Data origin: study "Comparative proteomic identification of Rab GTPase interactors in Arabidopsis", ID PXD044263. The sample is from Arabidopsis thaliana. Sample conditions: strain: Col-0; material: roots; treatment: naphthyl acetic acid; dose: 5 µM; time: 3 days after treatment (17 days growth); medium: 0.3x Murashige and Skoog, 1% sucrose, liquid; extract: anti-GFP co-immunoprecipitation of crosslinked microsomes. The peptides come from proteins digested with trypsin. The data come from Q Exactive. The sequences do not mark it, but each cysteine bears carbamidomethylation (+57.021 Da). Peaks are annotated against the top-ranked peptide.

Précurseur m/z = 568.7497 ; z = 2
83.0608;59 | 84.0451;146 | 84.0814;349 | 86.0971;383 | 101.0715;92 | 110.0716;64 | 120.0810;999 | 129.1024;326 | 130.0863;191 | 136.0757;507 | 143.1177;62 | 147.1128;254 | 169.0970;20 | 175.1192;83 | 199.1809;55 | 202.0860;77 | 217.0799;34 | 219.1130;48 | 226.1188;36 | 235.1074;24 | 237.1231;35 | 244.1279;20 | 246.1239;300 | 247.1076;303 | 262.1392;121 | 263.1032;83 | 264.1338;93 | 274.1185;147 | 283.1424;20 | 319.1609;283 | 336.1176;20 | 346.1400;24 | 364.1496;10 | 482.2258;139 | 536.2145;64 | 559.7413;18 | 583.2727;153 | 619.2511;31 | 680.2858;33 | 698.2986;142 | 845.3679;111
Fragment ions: y1 147.11 | y2 262.14 | y3 319.16 | y4 482.23 | y5 583.27 | y6 698.30 | y7 845.37 | y1-H2O 129.10 | y1-NH3 130.09 | y2-H2O 244.13 | y6-H2O 680.29 | b2-H2O 274.12 | b4-H2O 536.21 | a1 101.07 | a2 264.13 | precursor-H2O++ 559.74 | internal-DT 217.08 | internal-FD-CO 235.11 | internal-FD 263.10 | internal-YGD 336.12 | internal-FDT-H2O 346.14 | internal-FDT 364.15 | Imm-Q-NH3 84.05 | Imm-K-NH3 84.08 | Imm-F 120.08 | Imm-Y 136.08
Proposed peptide: QYFDTYGDK (99%)
Precursor error: +2.3 ppm; Intensity explained: 74%; Bond coverage: 7 of 8; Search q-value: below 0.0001; Precursor neutral mass: 1135.485 Da